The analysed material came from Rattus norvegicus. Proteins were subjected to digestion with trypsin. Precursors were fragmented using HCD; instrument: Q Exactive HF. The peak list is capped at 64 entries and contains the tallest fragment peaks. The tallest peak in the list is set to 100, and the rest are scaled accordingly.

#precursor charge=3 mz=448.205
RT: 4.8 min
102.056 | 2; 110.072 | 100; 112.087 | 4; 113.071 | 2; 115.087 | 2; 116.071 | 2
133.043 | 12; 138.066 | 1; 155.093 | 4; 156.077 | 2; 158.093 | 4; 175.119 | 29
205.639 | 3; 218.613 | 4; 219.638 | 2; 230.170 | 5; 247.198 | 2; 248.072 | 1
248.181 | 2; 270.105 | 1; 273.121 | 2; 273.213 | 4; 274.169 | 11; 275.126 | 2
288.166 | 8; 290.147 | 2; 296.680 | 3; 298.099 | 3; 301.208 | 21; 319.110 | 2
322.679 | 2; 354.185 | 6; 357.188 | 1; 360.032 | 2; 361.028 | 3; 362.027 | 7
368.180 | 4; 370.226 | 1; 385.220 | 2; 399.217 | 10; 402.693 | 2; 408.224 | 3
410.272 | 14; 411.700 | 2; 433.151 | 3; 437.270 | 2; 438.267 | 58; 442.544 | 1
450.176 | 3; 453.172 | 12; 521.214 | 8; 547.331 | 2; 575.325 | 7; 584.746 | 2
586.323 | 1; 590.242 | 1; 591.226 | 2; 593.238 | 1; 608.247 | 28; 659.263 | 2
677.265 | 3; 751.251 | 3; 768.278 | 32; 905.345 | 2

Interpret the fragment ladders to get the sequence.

Given a precursor m/z of 448.205 and a charge of 3+, the neutral mass equals 1341.593 Da.

y ladder, read from the C-terminal end, beginning with water plus a proton (19.018):
y1 175.119: +156.101 = R
y2 290.147: +115.028 = D
y3 450.176: +160.029 = C(+57.02)
y4 521.214: +71.038 = A
y5 608.247: +87.033 = S
y6 768.278: +160.031 = C(+57.02)
y7 905.345: +137.067 = H
Going from the last y ion to the whole peptide (MH+): 437.26 = perhaps A + H, after taking off the terminal +229.16 (order unknown)

In the b series, reading runs from the N-terminus and begins at a proton (1.007):
b1 301.208: +300.201 = A with the terminal +229.16
b2 438.267: +137.059 = H
b3 575.325: +137.058 = H

The assignment is [TMT6plex]-AHHC[Carbamidomethyl]SAC[Carbamidomethyl]DR, and calculation gives its mass as 1341.587 Da.

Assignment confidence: 0.99
Peak labels: 110.072 is H immonium, 112.087 is R-NH3 immonium, 133.043 is C(cam) immonium, 158.093 is y1-NH3, 175.119 is y1, 219.638 is b2++, 230.170 is tag ion, 248.072 is internal C[Carbamidomethyl]S, 270.105 is internal HC[Carbamidomethyl]-CO, 273.121 is y2-NH3, 273.213 is a1, 275.126 is internal HH, 288.166 is b3++, 290.147 is y2, 298.099 is internal HC[Carbamidomethyl], 301.208 is b1, 319.110 is internal C[Carbamidomethyl]SA, 368.180 is b4++, 402.693 is b5-H2O++, 410.272 is a2, 411.700 is b5++, 433.151 is y3-NH3, 438.267 is b2, 450.176 is y3, 453.172 is y7++, 521.214 is y4, 547.331 is a3, 575.325 is b3, 584.746 is b8++, 590.242 is y5-H2O, 591.226 is y5-NH3, 608.247 is y5, 751.251 is y6-NH3, 768.278 is y6, 905.345 is y7